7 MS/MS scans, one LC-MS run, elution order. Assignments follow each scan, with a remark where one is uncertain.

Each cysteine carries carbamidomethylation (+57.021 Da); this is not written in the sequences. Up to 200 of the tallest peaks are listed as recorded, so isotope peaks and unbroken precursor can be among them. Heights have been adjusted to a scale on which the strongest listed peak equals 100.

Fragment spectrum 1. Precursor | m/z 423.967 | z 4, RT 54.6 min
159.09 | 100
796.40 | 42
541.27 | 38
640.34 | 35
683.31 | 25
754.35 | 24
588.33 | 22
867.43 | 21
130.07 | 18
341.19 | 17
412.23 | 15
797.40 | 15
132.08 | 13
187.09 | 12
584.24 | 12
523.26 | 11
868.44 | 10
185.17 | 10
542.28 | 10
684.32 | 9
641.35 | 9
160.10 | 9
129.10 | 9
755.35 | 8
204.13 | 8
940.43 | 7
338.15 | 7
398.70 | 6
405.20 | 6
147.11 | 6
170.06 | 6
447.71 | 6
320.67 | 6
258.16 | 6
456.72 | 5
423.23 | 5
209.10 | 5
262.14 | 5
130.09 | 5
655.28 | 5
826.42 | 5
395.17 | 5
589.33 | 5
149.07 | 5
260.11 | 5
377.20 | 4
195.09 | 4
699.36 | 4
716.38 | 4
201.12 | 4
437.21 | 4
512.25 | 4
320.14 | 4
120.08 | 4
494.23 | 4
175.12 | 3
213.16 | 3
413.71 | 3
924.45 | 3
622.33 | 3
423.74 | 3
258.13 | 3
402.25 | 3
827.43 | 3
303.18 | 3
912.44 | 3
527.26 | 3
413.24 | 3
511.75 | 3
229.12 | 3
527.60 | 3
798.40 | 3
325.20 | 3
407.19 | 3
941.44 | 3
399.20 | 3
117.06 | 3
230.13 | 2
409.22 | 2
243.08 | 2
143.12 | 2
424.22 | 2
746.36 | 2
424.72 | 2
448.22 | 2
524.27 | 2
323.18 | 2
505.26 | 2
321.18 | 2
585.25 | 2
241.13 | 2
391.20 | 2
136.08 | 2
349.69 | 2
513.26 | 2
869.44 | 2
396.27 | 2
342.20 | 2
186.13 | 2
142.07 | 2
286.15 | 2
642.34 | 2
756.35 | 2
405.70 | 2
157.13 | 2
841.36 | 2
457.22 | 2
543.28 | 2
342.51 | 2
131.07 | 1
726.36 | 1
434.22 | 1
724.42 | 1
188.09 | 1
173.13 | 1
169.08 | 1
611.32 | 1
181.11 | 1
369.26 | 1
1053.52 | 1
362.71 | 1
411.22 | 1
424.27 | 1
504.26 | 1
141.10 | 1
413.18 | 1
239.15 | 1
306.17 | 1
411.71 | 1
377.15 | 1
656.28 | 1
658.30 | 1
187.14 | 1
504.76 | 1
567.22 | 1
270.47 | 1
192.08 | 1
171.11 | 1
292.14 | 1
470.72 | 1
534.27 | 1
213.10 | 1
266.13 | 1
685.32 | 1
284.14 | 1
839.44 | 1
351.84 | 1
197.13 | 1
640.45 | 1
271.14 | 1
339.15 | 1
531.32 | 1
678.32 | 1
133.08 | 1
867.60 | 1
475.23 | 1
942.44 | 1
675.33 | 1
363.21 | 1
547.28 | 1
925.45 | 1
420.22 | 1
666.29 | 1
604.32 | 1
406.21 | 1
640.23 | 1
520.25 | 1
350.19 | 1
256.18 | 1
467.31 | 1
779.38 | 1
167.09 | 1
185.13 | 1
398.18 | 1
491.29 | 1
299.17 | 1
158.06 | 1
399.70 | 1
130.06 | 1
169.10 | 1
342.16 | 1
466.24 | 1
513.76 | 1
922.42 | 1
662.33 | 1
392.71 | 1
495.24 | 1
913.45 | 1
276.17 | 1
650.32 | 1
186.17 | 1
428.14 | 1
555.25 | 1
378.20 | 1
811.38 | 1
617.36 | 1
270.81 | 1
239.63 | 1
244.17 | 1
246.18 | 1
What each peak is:
y1-H2O	129.10
y1-NH3	130.09
y1	147.11
imm(W)	159.09
imm(W) M+1	160.10
internal HG-CO	167.09
internal AH-CO	181.11
a2	185.17
y2-H2O	186.13
a2 M+1	186.17
internal HG	195.09
internal VE-CO	201.12
y2	204.13
internal AH	209.10
b2	213.16
internal VE	229.12
internal AW-CO	230.13
internal VR	256.18
internal AW	258.13
internal WV-CO	258.16
y5-H2O²⁺	262.14
internal AHG	266.13
y5²⁺	271.14
internal WV	286.15
internal EAH-H2O	320.14
y6²⁺	320.67
y6²⁺ M+1	321.18
y3-H2O	323.18
internal EAH	338.15
internal EAH M+1	339.15
y3	341.19
y3 M+1	342.20
b3	369.26
internal EAHG	395.17
b8²⁺	398.70
b8²⁺ M+1	399.20
b8²⁺ M+2	399.70
y7-NH3²⁺	405.20
y7-NH3²⁺ M+1	405.70
y7-NH3²⁺ M+2	406.21
y4	412.23
y4 M+1	413.24
y7²⁺	413.71
b9²⁺	434.22
internal VEAH	437.21
y14³⁺	494.23
y5-H2O	523.26
y5-H2O M+1	524.27
b10²⁺	527.26
y5	541.27
y5 M+1	542.28
y5 M+2	543.28
y6-H2O	622.33
y6	640.34
y6 M+1	641.35
y6 M+2	642.34
b8	796.40
b8 M+1	797.40
b8 M+2	798.40
y7	826.42
y7 M+1	827.43
a9	839.44
b9	867.43
b9 M+1	868.44
b9 M+2	869.44
b10	1053.52
Peptide call: IVRASN[-17.0265]GDAWVEAHGK
Certainty: 70%
Alternatives: n/a

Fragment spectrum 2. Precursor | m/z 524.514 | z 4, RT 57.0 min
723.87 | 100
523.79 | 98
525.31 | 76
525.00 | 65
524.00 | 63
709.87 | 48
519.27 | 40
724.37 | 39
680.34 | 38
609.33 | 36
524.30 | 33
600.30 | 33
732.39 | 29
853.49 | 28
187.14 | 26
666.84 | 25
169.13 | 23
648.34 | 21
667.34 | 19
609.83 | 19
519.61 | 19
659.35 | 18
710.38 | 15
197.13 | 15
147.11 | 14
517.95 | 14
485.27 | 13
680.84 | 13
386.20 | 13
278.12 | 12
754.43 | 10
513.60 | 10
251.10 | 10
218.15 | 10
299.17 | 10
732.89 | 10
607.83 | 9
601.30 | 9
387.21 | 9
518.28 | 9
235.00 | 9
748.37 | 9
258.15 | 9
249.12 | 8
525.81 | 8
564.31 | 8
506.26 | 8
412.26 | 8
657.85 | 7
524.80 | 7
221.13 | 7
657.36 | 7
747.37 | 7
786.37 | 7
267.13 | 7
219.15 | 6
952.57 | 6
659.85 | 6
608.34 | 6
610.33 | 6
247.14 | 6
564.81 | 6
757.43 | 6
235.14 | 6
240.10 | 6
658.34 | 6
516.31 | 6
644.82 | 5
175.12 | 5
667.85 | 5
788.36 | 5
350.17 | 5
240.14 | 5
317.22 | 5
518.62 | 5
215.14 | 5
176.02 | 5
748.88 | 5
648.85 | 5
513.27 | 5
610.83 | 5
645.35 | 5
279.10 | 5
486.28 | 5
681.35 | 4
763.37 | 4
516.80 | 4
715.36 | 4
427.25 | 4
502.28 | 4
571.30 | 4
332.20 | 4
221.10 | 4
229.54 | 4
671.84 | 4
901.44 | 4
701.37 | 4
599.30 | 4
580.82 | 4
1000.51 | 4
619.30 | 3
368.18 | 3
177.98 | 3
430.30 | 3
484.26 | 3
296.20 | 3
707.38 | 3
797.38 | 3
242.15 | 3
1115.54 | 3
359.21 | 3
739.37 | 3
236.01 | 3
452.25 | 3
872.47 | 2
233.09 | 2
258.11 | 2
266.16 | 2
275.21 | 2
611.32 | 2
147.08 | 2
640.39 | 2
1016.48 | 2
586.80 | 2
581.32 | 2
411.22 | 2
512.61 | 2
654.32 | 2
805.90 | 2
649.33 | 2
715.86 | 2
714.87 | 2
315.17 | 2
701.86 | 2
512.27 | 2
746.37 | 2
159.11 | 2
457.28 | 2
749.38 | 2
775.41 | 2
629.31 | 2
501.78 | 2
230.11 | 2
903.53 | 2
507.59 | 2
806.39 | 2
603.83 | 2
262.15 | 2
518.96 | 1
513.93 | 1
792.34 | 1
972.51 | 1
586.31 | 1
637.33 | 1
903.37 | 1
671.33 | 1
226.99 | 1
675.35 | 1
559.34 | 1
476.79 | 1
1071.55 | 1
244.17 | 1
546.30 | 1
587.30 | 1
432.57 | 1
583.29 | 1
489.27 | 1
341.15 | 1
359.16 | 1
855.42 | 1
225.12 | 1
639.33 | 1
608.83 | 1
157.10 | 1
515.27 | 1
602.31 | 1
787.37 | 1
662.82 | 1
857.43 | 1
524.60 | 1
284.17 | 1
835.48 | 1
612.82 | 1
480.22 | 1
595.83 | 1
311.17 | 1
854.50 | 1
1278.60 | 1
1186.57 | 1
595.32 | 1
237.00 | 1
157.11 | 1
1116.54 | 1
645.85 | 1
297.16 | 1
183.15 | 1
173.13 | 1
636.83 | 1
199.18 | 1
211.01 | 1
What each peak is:
y1	147.11
y3²⁺	159.11
y2	218.15
b3-H2O	297.16
b3	315.17
y3	317.22
b4	386.20
y4	430.30
a5	457.28
b5	485.27
b5 M+1	486.28
y5	559.34
y10²⁺	580.82
y10²⁺ M+1	581.32
b6	600.30
b6 M+1	601.30
b6 M+2	602.31
y11²⁺	609.33
y11²⁺ M+1	609.83
y11²⁺ M+2	610.33
y12²⁺	666.84
y12²⁺ M+1	667.34
y12²⁺ M+2	667.85
y13-H2O²⁺	739.37
y13²⁺	748.37
y13²⁺ M+1	748.88
y13²⁺ M+2	749.38
b7	763.37
y14-NH3²⁺	797.38
y14²⁺	805.90
y14²⁺ M+1	806.39
y15²⁺	855.42
Peptide call: KGQ[+0.9840]AVDYDGSRTQEEIVAK
Certainty: 95%
Alternatives: n/a

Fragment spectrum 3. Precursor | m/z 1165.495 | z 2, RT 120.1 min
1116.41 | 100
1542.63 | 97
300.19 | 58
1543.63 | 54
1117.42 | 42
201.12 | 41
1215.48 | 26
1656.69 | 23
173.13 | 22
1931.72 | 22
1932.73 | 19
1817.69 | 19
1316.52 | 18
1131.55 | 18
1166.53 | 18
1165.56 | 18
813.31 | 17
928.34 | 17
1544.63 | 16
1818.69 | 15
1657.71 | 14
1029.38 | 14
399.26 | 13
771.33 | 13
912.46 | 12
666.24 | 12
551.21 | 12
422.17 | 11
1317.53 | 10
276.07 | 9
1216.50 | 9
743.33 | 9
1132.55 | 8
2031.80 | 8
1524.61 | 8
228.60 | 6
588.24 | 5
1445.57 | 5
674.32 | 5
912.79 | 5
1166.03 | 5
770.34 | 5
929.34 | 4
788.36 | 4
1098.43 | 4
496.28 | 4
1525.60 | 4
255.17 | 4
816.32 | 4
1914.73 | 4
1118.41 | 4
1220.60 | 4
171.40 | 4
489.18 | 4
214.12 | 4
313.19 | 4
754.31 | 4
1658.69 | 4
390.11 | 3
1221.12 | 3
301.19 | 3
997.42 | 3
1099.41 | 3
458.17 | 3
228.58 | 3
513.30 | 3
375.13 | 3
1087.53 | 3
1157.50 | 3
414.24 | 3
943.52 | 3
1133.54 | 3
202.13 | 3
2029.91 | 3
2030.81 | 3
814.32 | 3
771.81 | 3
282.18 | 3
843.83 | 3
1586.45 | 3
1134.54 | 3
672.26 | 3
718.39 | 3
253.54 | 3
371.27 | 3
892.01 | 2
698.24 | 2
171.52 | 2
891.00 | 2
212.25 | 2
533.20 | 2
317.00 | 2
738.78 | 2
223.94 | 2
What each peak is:
a2	173.13
b2	201.12
b2 M+1	202.13
internal N[+0.9840]C	276.07
b3-H2O	282.18
b3	300.19
b3 M+1	301.19
a4	371.27
internal VN[+0.9840]C	375.13
internal N[+0.9840]CN	390.11
b4	399.26
y3	422.17
internal VN[+0.9840]CN	489.18
b5-H2O	496.28
y4-H2O	533.20
y4	551.21
y5	666.24
b6	674.32
b7-H2O	770.34
b7-NH3	771.33
y13²⁺	771.81
b7	788.36
y6	813.31
y6 M+1	814.32
y7	928.34
y7 M+1	929.34
b9-NH3	997.42
y8	1029.38
y9	1116.41
y9 M+1	1117.42
y10	1215.48
y11	1316.52
y11 M+1	1317.53
y12	1445.57
y13-H2O	1524.61
y13-H2O M+1	1525.60
y13	1542.63
y13 M+1	1543.63
y13 M+2	1544.63
y16	1931.72
y16 M+1	1932.73
y17	2030.81
Peptide call: TVVVN[+0.9840]CNPETVSTDFDECDK
Certainty: 55%
Alternatives: TVVVNCN[+0.9840]PETVSTDFDECDK - 45%
The peaks do not settle the modification site.

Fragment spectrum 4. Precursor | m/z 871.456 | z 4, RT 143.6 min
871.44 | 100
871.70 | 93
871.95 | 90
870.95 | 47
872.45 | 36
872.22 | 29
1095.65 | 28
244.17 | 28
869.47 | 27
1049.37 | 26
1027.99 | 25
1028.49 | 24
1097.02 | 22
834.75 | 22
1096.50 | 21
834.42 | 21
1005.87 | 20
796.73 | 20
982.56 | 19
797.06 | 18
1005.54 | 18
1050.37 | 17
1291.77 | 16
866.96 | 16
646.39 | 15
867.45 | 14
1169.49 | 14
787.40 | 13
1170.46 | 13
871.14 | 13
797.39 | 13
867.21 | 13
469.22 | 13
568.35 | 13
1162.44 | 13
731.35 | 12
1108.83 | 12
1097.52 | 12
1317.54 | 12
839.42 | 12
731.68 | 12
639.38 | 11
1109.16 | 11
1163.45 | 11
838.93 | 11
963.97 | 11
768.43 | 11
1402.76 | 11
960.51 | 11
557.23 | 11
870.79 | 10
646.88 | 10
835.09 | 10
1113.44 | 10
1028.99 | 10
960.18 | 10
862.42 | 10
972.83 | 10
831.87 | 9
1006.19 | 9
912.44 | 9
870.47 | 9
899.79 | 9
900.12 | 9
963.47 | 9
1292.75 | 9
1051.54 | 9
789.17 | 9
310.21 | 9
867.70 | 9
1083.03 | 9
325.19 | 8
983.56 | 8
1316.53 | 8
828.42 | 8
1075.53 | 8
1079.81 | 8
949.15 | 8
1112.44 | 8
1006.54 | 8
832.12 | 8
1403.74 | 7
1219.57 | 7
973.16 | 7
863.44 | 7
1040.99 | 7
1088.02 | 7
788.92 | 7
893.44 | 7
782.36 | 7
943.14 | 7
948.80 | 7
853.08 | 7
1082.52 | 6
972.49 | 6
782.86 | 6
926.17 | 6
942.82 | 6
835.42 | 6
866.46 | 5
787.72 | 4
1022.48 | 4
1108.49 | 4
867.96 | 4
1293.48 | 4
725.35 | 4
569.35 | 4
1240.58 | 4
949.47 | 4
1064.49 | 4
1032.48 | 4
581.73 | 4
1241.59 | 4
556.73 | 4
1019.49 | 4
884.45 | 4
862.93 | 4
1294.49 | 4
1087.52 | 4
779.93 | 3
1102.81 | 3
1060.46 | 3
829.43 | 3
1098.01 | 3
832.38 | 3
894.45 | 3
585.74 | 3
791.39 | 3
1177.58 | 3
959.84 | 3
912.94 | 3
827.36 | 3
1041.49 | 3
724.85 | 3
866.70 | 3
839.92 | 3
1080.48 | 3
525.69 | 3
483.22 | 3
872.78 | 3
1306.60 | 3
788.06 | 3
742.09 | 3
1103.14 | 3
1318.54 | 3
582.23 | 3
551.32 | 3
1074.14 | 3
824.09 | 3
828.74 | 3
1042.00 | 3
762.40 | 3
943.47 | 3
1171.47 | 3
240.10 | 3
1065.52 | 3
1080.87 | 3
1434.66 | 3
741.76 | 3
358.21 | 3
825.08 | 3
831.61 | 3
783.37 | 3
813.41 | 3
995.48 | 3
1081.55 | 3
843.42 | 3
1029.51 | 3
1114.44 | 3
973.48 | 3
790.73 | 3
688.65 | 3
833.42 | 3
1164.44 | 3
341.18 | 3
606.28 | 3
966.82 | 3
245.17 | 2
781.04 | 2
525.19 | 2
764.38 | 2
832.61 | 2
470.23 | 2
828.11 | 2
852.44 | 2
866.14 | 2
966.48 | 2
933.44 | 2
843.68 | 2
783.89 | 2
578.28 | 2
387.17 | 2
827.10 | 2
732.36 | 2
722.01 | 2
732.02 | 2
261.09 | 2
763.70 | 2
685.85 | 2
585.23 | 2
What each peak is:
y2	244.17
y2 M+1	245.17
internal PVL	310.21
internal PLN	325.19
y3-NH3	341.18
y3	358.21
b3	469.22
y5-NH3	551.32
y5	568.35
y5 M+1	569.35
a4	578.28
b4	606.28
y6	639.38
y12²⁺	646.39
y12²⁺ M+1	646.88
b17³⁺	731.35
b17³⁺ M+1	731.68
b17³⁺ M+2	732.02
b17³⁺ M+3	732.36
y20³⁺	741.76
y20³⁺ M+1	742.09
b18³⁺	763.70
y7	768.43
b19³⁺	796.73
b19³⁺ M+1	797.06
b19³⁺ M+2	797.39
b20³⁺	834.42
b20³⁺ M+1	834.75
b20³⁺ M+2	835.09
b20³⁺ M+3	835.42
y8	869.47
y8 M+1	870.47
y24³⁺	926.17
b23³⁺	948.80
b23³⁺ M+1	949.15
y25³⁺	959.84
y25³⁺ M+1	960.18
y25³⁺ M+2	960.51
b15²⁺	963.47
b15²⁺ M+1	963.97
b24³⁺	972.49
b24³⁺ M+1	972.83
b24³⁺ M+2	973.16
y9	982.56
y9 M+1	983.56
y26³⁺	1005.54
y26³⁺ M+1	1005.87
b16²⁺	1027.99
b16²⁺ M+1	1028.49
b16²⁺ M+2	1028.99
b17-H2O²⁺	1087.52
b17-NH3²⁺	1088.02
y10	1095.65
y12	1291.77
Peptide call: IW[+31.9898]HHTFYNELRVAPEEHPVLLTEAPLNPK
Certainty: 35%
Alternatives: n/a

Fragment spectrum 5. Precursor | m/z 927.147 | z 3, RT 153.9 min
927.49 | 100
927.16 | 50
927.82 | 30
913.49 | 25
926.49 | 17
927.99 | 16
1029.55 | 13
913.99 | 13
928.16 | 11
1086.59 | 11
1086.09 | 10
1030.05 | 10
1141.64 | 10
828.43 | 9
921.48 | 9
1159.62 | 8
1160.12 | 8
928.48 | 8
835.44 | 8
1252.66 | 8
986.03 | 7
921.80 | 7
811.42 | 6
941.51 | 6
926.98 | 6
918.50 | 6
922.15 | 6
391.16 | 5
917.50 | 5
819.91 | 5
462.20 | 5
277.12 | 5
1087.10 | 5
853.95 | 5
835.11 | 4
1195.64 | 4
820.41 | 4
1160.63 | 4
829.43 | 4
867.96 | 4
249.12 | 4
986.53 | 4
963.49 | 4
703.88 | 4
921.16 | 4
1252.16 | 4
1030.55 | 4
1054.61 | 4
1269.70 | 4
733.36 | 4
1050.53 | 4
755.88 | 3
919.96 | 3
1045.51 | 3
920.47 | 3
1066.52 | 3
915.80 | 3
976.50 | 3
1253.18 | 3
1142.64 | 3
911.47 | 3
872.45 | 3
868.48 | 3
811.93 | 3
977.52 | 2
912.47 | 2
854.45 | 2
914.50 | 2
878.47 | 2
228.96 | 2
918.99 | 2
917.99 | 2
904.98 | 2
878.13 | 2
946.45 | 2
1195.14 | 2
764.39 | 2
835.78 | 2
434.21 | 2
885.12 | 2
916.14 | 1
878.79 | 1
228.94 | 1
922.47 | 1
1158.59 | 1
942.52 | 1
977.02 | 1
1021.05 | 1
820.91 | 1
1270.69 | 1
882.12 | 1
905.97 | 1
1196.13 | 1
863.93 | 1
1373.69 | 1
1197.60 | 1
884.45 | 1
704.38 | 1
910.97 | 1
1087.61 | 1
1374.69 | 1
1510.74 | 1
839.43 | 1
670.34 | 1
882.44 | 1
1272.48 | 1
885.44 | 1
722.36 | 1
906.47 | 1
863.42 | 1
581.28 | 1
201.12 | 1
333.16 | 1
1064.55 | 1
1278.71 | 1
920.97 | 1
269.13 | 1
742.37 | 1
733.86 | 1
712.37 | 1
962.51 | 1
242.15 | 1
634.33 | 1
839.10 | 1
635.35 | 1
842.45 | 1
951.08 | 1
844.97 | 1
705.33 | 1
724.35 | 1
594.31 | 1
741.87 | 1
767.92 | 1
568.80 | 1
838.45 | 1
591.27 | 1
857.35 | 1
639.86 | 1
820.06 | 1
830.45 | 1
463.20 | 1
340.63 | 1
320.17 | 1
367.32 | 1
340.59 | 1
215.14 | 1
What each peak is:
internal LS	201.12
a2	249.12
b2	277.12
internal NAF	333.16
b3	391.16
a4	434.21
b4	462.20
b4 M+1	463.20
b5-H2O	591.27
y12²⁺	635.35
y13²⁺	703.88
y13²⁺ M+1	704.38
b6-NH3	705.33
b6	722.36
b13²⁺	755.88
y14²⁺	767.92
y15²⁺	811.42
y15²⁺ M+1	811.93
b14²⁺	819.91
b14²⁺ M+1	820.41
b14²⁺ M+2	820.91
y8	828.43
y23³⁺	835.11
y23³⁺ M+1	835.44
y23³⁺ M+2	835.78
b15²⁺	863.42
b15²⁺ M+1	863.93
y16²⁺	867.96
y24³⁺	878.13
y24³⁺ M+1	878.47
b16-H2O²⁺	910.97
b16-NH3²⁺	911.47
y17²⁺	917.50
y17²⁺ M+1	917.99
b16²⁺	919.96
precursor-H2O³⁺	921.16
precursor-NH3³⁺	921.48
y9	941.51
y9 M+1	942.52
b8	946.45
b17²⁺	976.50
y18-H2O²⁺	977.02
y18-NH3²⁺	977.52
y18²⁺	986.03
y18²⁺ M+1	986.53
y19-NH3²⁺	1021.05
y19²⁺	1029.55
y19²⁺ M+1	1030.05
y19²⁺ M+2	1030.55
b9	1045.51
y10	1054.61
y20²⁺	1086.09
y20²⁺ M+1	1086.59
y20²⁺ M+2	1087.10
y11	1141.64
y11 M+1	1142.64
b10	1158.59
y21²⁺	1159.62
y21²⁺ M+1	1160.12
y21²⁺ M+2	1160.63
y22²⁺	1195.14
y22²⁺ M+1	1195.64
y23²⁺	1252.16
y12-NH3	1252.66
y12	1269.70
y12 M+1	1270.69
b12	1373.69
b12 M+1	1374.69
b13	1510.74
Peptide call: FENAFLSHVISQHQSLLGNIRSD[-18.0106]GK
Certainty: 30%
Alternatives: FENAFLSHVISQHQSLLGNIRS[-18.0106]DGK - 10%
The peaks do not settle the modification site.

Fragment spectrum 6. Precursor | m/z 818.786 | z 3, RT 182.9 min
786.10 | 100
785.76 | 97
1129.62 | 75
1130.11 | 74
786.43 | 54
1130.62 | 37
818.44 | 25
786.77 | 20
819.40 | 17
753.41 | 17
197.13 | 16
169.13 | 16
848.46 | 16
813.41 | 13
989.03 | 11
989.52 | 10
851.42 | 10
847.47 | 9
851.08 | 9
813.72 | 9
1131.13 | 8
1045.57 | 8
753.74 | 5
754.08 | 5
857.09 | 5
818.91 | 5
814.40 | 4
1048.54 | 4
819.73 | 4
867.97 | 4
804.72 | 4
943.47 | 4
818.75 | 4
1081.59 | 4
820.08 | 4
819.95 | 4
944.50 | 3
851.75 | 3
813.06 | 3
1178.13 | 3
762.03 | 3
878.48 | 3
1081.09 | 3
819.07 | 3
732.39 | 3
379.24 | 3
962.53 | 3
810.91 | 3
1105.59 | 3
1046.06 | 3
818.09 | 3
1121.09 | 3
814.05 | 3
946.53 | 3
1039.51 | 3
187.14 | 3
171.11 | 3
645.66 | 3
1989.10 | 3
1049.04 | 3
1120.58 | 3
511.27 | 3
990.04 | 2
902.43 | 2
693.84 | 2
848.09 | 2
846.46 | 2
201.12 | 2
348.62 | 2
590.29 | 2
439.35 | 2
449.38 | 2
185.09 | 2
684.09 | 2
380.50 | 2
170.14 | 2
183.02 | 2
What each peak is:
a2	169.13
a2 M+1	170.14
y3²⁺	187.14
b2	197.13
internal PPAI	379.24
y20³⁺	753.41
y20³⁺ M+1	753.74
y21³⁺	785.76
y21³⁺ M+1	786.10
y21³⁺ M+2	786.43
y21³⁺ M+3	786.77
y15²⁺	867.97
y17²⁺	989.03
y17²⁺ M+1	989.52
y18²⁺	1045.57
y19²⁺	1081.09
y19²⁺ M+1	1081.59
y20-NH3²⁺	1121.09
y20²⁺	1129.62
y20²⁺ M+1	1130.11
y20²⁺ M+2	1130.62
y20²⁺ M+3	1131.13
y21²⁺	1178.13
Peptide call: VPPAINQFTQALDRQTATQ[+0.9840]LLK
Certainty: 25%
Alternatives: VPPAINQFTQALDRQ[+0.9840]TATQLLK - 25%; VPPAINQFTQ[+0.9840]ALDRQTATQLLK - 25%
The peaks do not settle the modification site.

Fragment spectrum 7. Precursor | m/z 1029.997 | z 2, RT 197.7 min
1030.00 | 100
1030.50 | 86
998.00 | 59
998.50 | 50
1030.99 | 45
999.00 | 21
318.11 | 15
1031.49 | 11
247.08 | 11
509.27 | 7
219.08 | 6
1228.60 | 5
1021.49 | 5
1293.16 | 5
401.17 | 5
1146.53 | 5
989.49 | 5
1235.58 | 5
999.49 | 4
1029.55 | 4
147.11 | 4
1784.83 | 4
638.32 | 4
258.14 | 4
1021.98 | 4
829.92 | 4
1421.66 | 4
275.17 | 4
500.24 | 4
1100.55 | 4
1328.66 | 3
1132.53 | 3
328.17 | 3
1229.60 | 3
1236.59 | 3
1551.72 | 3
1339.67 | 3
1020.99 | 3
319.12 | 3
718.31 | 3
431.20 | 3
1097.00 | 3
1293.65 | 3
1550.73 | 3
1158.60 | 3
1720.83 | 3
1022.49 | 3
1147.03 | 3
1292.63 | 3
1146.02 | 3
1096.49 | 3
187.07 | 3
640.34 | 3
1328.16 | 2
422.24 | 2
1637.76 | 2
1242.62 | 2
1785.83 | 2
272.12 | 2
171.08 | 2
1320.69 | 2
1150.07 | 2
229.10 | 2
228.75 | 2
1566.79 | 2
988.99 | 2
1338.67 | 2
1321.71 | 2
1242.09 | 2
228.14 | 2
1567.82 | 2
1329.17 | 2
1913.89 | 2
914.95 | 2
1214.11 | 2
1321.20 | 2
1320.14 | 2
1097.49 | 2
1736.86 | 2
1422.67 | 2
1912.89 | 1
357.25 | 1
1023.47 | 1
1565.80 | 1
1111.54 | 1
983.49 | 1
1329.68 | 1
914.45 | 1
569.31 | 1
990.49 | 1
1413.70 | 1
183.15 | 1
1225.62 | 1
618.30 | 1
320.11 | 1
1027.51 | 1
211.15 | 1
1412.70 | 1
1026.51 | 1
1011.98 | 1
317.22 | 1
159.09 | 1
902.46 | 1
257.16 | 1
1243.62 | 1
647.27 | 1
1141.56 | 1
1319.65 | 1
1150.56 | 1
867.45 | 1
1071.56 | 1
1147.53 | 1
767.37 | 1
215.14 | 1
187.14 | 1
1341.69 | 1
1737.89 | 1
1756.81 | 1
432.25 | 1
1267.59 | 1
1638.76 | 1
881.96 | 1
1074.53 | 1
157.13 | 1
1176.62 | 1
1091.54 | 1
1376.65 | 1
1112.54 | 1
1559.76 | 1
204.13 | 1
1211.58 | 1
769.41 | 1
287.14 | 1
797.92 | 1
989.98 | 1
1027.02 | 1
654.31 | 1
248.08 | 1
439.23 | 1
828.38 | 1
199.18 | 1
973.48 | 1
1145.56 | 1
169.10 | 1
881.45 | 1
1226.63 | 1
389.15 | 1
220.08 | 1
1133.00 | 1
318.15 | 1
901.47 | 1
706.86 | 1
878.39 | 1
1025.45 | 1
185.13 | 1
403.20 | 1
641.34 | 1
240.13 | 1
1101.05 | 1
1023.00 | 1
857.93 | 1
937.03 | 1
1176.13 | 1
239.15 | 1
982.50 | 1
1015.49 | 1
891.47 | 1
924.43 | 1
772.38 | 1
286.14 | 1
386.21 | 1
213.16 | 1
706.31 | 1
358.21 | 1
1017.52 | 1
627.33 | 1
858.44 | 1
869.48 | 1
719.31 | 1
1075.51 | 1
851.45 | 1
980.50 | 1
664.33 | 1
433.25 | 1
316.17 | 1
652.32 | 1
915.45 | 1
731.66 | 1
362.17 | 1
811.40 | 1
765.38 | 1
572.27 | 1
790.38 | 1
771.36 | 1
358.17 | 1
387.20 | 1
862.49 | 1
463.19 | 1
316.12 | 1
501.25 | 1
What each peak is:
y1	147.11
y2-H2O	257.16
y2-NH3	258.14
b3	272.12
y2	275.17
internal VGE	286.14
internal VM[+15.9949]A	318.15
b4	401.17
y3	422.24
b5	500.24
y4	509.27
y5	638.32
b6	647.27
b7-CH4SO	654.31
y12²⁺	706.86
b7	718.31
b7 M+1	719.31
y6	767.37
y13-H2O²⁺	771.36
y14-CH4SO²⁺	797.92
y14²⁺	829.92
y16-NH3²⁺	914.45
y16-NH3²⁺ M+1	914.95
y16-NH3²⁺ M+2	915.45
precursor-CH4SO²⁺	998.00
precursor-CH4SO²⁺ M+1	998.50
precursor-CH4SO²⁺ M+2	999.00
precursor-CH4SO²⁺ M+3	999.49
y8	1015.49
precursor-H2O²⁺	1020.99
precursor-NH3²⁺	1021.49
precursor-NH3²⁺ M+1	1021.98
precursor-NH3²⁺ M+2	1022.49
precursor-NH3²⁺ M+3	1023.00
b10-H2O	1026.51
b10-H2O M+1	1027.51
precursor²⁺	1030.00
precursor²⁺ M+1	1030.50
precursor²⁺ M+2	1030.99
precursor²⁺ M+3	1031.49
b11	1145.56
y10-NH3	1211.58
y10	1228.60
y10 M+1	1229.60
b12	1292.63
b12 M+1	1293.65
y11	1341.69
y12	1412.70
y12 M+1	1413.70
b13	1421.66
b13 M+1	1422.67
b14	1550.73
b14 M+1	1551.72
y13	1559.76
b15	1637.76
b15 M+1	1638.76
b16-CH4SO	1720.83
b16	1784.83
b16 M+1	1785.83
b17	1912.89
b17 M+1	1913.89
Peptide call: [+27.9949]-SVGEVM[+15.9949]AIGRTFEESFQK
Certainty: 85%
Alternatives: n/a

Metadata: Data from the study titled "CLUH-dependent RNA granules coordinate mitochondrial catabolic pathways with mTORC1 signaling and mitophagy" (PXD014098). The sample derives from Mus musculus. Sample conditions: material: primary hepatocytes; genotype: liver-specific Cluh knockout. The digestion used trypsin. The fragmentation method was HCD, and the measurements were made on Q Exactive.